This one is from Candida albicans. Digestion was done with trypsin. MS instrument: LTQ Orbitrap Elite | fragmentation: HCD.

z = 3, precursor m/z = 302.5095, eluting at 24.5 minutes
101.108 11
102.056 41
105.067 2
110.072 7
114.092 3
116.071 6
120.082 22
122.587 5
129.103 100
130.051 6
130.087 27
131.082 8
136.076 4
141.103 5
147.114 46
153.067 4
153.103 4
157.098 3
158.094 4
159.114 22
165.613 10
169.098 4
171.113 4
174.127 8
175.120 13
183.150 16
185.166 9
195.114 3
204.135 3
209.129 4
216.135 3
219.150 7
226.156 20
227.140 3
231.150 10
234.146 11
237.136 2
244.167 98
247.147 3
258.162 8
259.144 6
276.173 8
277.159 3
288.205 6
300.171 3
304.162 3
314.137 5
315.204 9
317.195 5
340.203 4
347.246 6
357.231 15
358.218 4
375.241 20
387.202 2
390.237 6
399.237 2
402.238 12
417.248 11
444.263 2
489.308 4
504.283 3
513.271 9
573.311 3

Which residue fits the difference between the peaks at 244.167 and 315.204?
Taking the difference yields 71.037, in agreement with alanine (A), residue mass 71.037.

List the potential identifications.
KFVESAPK (0.99)

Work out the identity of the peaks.
101.108 (a(1)) | 102.056 (E immonium) | 120.082 (F immonium) | 122.587 (y(2) 2+) | 129.103 (y(1)-H2O) | 130.087 (y(1)-NH3) | 141.103 (int. AP-CO) | 147.114 (y(1)) | 169.098 (int. AP) | 219.150 (int. FV-CO) | 226.156 (y(2)-H2O) | 227.140 (y(2)-NH3) | 244.167 (y(2)) | 247.147 (int. FV) | 258.162 (b(2)-H2O) | 259.144 (b(2)-NH3) | 276.173 (b(2)) | 315.204 (y(3)) | 347.246 (a(3)) | 357.231 (b(3)-H2O) | 358.218 (b(3)-NH3) | 375.241 (b(3)) | 402.238 (y(4)) | 504.283 (b(4)) | 513.271 (y(5)-H2O) | 573.311 (b(5)-H2O)

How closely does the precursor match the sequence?
m/z (calc) = 302.5079; error = +5.3 ppm.